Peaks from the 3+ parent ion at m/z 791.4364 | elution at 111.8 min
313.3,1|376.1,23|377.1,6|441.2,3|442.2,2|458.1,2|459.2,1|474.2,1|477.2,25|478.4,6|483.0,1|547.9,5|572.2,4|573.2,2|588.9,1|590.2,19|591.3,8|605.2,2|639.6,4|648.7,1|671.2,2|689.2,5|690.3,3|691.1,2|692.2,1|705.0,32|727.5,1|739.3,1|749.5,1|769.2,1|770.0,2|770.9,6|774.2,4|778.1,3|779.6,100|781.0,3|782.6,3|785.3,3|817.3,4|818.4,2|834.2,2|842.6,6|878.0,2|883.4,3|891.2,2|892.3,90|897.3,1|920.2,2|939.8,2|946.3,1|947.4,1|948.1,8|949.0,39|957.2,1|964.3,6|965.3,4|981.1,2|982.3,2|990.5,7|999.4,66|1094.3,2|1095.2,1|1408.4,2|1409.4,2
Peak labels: 376.1 y1+ | 377.1 y1+ isotope | 477.2 y2+ | 478.4 y2+ isotope | 572.2 y3-H2O+ | 590.2 y3+ | 689.2 y4+ | 690.3 y4+ isotope | 705.0 b4+ or b10++ | 778.1 b11++ | 785.3 precursor-H2O+++ | 817.3 y5+ | 818.4 y5+ isotope | 892.3 b13++ | 948.1 b14++ | 999.4 b15++ | 1094.3 b7+ | 1095.2 b7+ isotope
ID: (tmt)-DISC(cam)EFLSNIFQVLTK(tmt) [firm]
Modifications: a TMT 6/10/11-plex tag on the N-terminus, carbamidomethylation on C4 and a TMT 6/10/11-plex tag on K16; Monoisotopic mass: 2371.2863 Da; Intensity explained: 55%; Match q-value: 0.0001; Protein match: Protein SAAL1 (Saal1, Q9D2C2); Position in protein: 398-413; Measured neutral mass: 2371.287 Da

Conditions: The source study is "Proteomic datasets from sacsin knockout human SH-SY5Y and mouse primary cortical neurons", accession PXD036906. The sample derives from Mus musculus. Digestion: trypsin. Ion dissociation was performed by CID. Fragments were measured at unit resolution, so match them within 0.5 m/z.